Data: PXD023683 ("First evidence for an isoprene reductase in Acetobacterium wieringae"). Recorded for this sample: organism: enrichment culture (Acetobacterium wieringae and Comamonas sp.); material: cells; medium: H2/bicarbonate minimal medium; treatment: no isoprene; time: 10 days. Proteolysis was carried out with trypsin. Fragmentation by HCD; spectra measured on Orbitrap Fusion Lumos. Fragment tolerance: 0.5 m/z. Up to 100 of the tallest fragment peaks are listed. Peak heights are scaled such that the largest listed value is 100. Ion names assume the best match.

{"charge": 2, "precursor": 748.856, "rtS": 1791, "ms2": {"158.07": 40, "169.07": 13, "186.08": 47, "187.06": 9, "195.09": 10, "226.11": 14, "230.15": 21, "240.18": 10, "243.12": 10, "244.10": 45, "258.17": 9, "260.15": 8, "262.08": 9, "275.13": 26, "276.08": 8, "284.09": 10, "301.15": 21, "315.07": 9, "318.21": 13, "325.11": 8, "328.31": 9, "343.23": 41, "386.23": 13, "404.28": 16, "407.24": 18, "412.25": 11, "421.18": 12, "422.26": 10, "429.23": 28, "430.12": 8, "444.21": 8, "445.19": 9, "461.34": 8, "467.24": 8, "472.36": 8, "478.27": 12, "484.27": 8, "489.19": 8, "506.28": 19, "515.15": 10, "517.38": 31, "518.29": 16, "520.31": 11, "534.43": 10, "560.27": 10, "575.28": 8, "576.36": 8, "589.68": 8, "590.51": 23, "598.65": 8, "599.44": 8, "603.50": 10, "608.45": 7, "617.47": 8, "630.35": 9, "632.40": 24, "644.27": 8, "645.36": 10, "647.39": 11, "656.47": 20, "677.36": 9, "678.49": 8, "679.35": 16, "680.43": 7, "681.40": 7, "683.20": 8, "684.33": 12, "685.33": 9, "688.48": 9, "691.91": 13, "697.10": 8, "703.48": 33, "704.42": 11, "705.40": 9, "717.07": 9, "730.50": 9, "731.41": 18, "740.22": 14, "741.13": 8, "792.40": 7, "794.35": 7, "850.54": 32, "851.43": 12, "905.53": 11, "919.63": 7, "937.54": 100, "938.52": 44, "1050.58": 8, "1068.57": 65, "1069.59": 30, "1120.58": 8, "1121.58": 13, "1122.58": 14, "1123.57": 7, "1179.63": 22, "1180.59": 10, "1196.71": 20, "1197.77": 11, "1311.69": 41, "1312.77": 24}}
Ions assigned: [(158.07, "a2"), (169.07, "b2-NH3"), (186.08, "b2"), (258.17, "y2-NH3"), (275.13, "y2"), (284.09, "b3-NH3"), (301.15, "b3"), (343.23, "y6-H2O++"), (404.28, "y3"), (412.25, "b4-NH3"), (429.23, "b4"), (430.12, "b4 iso1"), (517.38, "y4"), (560.27, "b5"), (632.40, "y5"), (647.39, "b6 or y11-H2O++"), (656.47, "y11++"), (691.91, "y12++"), (703.48, "y6"), (704.42, "y6 iso1"), (794.35, "b7"), (850.54, "y7"), (851.43, "y7 iso1"), (919.63, "y8-H2O"), (937.54, "y8"), (938.52, "y8 iso1"), (1050.58, "y9-H2O"), (1068.57, "y9"), (1069.59, "y9 iso1"), (1179.63, "y10-NH3"), (1180.59, "y10-NH3 iso1"), (1196.71, "y10"), (1197.77, "y10 iso1"), (1311.69, "y11"), (1312.77, "y11 iso1")]
Ranking:
1. NADQMSFADIEKK, probability 99%
PTMs: none; Formula: C63H101N17O23S; Calculated monoisotopic mass: 1495.6977 Da; Precursor neutral mass: 1495.697 Da; Order not fixed by the main ion series: none